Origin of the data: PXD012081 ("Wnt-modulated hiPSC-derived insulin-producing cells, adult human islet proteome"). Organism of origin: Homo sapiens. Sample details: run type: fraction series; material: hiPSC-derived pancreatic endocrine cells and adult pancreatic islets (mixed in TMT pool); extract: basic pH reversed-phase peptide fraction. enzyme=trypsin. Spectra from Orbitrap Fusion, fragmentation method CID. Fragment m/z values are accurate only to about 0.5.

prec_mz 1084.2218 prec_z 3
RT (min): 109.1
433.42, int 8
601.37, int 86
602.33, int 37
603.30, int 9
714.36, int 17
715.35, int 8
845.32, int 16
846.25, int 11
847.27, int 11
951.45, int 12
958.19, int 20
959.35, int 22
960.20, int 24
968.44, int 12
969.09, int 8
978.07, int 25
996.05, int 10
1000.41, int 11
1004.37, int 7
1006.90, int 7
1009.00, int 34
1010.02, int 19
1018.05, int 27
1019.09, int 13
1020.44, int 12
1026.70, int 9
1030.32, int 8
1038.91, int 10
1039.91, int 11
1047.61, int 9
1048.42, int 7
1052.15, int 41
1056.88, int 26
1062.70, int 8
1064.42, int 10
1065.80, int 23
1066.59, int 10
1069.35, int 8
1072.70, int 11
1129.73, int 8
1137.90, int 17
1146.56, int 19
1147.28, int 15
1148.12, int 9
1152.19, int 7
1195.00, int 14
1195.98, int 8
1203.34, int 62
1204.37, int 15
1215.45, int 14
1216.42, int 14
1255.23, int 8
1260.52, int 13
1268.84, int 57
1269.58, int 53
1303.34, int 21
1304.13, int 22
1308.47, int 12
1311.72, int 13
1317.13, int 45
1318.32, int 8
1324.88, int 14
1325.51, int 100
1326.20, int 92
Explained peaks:
- 601.37: y4
- 602.33: y4 M+1
- 714.36: y5
- 715.35: y5 M+1
- 845.32: y6
- 846.25: y6 M+1
- 959.35: b18-H2O^2+
- 968.44: b18^2+
- 1009.00: b19-H2O^2+
- 1018.05: b19^2+
- 1064.42: y19^2+
- 1146.56: b21^2+
- 1203.34: b22^2+
- 1215.45: y9
- 1255.23: y22-H2O^2+
- 1268.84: b23^2+
- 1325.51: b24^2+
Potential peptides:
1. [+229.1629]-GGPPGQFHDNANGGQNGTVQEIMIPAGK[+229.1629] via the M+1 peak (confidence 0.75)
Neutral mass: 3249.644 Da (M+1 peak)